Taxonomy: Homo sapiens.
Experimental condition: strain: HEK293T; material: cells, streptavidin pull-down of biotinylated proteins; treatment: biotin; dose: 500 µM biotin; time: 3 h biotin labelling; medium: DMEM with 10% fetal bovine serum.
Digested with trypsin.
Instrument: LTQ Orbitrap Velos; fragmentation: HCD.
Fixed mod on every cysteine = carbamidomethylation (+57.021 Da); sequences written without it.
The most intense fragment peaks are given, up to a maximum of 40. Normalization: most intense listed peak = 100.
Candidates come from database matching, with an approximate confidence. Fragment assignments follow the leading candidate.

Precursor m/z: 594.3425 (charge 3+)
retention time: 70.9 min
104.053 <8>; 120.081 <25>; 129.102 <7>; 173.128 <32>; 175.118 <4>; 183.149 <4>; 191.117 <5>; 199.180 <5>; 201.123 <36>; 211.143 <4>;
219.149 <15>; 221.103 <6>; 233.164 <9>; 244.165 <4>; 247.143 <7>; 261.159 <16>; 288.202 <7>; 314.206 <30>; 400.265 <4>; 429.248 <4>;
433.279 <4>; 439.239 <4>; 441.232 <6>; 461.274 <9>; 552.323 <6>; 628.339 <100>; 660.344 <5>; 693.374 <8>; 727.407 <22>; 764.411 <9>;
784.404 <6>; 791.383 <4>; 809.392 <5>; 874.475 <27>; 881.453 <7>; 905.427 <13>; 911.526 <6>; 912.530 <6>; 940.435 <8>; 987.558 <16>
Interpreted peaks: {"y1 +R": 175.118, "y3 +KP": 400.265, "y7": 912.530, "b2 +LS": 201.123, "b3 +L": 314.206, "a2": 173.128}
Top hit: LSLNAELQLDRQKPR (high, 90%)
Elemental formula: C76H133N25O24; Cleavages seen: 5 of 14; Organism: Homo sapiens; Observed mass: 1780.006 Da; Order not shown by the fragments: L1-S2, N4-Q8, L9-Q12, K13-P14